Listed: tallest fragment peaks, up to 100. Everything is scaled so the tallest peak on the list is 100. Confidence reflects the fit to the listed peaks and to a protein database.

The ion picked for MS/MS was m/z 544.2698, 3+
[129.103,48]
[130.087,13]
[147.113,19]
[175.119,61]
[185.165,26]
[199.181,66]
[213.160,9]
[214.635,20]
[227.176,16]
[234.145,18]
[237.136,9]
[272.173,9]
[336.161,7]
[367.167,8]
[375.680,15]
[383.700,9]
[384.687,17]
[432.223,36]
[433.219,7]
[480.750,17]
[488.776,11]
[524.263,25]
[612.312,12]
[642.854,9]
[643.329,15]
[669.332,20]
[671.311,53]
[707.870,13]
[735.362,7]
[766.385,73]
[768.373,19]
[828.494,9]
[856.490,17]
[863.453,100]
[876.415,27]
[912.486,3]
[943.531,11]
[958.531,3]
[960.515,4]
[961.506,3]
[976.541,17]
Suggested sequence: QRQEEPPPGPQRPD
Estimated confidence: 0.90
Formula: C68H107N23O24; Monoisotopic mass: 1629.7859 Da; Share of listed intensity explained: 46%; Protein: Telomerase RNA component interacting RNase (Trir, Q9D735); Residues: 75-88; Measured neutral mass: 1629.788 Da; Cleavage: one end was not made by the enzyme; Order taken from the database: Q1-E5, P10-D14
Ion assignments: b(5)++ (336.161), b(6)-H2O++ (375.680), y(7)++ (383.700), b(6)++ (384.687), y(8)++ (432.223), b(7)++ (433.219), y(9)++ (480.750), b(4)-H2O (524.263), y(5) (612.312), y(6) (669.332), b(5) (671.311), y(7) (766.385), b(6) (768.373), y(8) (863.453)

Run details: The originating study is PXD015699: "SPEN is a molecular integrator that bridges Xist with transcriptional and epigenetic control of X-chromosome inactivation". The sample was taken from Mus musculus. Sample conditions: material: nuclear extract; extract: GFP-trap immunoprecipitate. Cleaved with trypsin. Fragmentation by HCD; spectra measured on Q Exactive HF-X.